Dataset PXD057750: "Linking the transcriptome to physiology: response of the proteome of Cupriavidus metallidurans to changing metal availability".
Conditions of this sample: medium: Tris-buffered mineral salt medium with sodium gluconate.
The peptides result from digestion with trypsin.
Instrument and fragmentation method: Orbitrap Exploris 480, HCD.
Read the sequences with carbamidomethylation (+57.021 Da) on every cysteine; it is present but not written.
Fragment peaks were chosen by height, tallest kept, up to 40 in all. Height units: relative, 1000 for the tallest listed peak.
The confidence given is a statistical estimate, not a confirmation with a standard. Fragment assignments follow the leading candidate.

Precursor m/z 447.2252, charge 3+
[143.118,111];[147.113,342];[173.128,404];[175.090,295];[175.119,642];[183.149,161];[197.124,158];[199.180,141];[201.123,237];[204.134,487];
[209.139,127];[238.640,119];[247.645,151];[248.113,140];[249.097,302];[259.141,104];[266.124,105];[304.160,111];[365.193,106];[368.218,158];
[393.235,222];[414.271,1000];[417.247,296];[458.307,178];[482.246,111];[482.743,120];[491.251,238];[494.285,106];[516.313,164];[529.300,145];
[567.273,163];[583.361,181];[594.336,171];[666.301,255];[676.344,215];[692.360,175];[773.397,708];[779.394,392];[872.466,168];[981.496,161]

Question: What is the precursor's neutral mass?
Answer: Applying (m/z − 1.00728) × 3 yields 1338.654 Da.

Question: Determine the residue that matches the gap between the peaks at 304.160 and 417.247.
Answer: It works out to 113.087, which fits leucine or isoleucine (L/I) (residue mass 113.084).

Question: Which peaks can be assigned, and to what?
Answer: y6 = 773.397, y1 = 175.119, y3 = 417.247, a2 = 175.090, y5 = 676.344, y7 = 872.466, y4 = 516.313, b5 = 567.273, y2 = 304.160, QHV internal = 365.193

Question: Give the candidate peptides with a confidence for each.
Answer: AMQHVPCVLER
ID confidence: 99%

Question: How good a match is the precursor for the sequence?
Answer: Taking 447.2252 as the calculated m/z, the error equals +0.1 ppm.

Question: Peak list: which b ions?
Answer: b5.

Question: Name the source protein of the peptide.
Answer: N5-carboxyaminoimidazole ribonucleotide synthase (purK, Q1LR34), residues 202 to 212.